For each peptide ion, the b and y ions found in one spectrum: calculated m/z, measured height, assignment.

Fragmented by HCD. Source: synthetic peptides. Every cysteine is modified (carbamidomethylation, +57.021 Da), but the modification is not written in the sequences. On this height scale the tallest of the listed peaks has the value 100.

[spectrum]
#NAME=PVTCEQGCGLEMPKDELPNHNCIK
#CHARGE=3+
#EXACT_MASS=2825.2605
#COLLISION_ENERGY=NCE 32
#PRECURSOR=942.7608
147.11;11 <y(1)>
197.13;100 <b(2)>
298.18;48 <b(3)>
420.23;16 <y(3)>
441.72;10 <y(7)(2+)>
458.21;9 <b(4)>
534.27;39 <y(4)>
562.78;8 <y(9)(2+)>
587.25;24 <b(5)>
671.33;25 <y(5)>
715.31;15 <b(6)>
732.87;38 <y(12)(2+)>
798.39;17 <y(13)(2+)>
882.43;100 <y(7)>
947.96;8 <y(16)(2+)>
989.38;12 <b(9)>
995.51;19 <y(8)>
1056.49;33 <y(18)(2+)>
1102.47;10 <b(10)>
1124.55;19 <y(9)>
1185.04;14 <y(20)(2+)>
1231.51;25 <b(11)>
1239.58;24 <y(10)>
1265.05;13 <y(21)(2+)>
1315.58;25 <y(22)(2+)>
1464.73;33 <y(12)>
1595.77;14 <y(13)>

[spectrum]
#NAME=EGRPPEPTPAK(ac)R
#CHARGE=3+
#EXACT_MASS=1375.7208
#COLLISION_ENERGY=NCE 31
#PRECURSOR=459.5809
175.12;6 <y(1)>
257.16;29 <y(4)(2+)>
343.17;5 <b(3)>
345.22;4 <y(2)>
356.21;4 <y(6)(2+)>
382.19;5 <b(7)(2+)>
416.26;13 <y(3)>
432.71;2 <b(8)(2+)>
440.23;2 <b(4)>
513.31;100 <y(4)>
537.28;3 <b(5)>
614.36;7 <y(5)>
624.35;13 <y(11)(2+)>
666.32;35 <b(6)>
711.41;19 <y(6)>
864.42;3 <b(8)>

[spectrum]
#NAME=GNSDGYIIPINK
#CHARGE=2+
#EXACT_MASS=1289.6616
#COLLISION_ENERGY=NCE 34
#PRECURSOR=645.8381
147.11;3 <y(1)>
172.07;13 <b(2)>
259.10;4 <b(3)>
261.16;33 <y(2)>
374.13;2 <b(4)>
374.24;5 <y(3)>
471.29;100 <y(4)>
584.38;18 <y(5)>
594.22;2 <b(6)>
697.46;9 <y(6)>
860.52;2 <y(7)>
917.55;5 <y(8)>
1032.57;2 <y(9)>
1119.60;2 <y(10)>

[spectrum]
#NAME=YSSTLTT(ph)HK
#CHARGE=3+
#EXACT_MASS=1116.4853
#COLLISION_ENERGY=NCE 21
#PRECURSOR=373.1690
147.11;15 <y(1)>
251.10;38 <b(2)>
283.62;7 <y(4)(2+)>
390.69;27 <y(6)(2+)>
434.20;41 <y(7)(2+)>
439.18;14 <b(4)>
477.72;100 <y(8)(2+)>
566.23;45 <y(4)>
679.32;24 <y(5)>
780.37;16 <y(6)>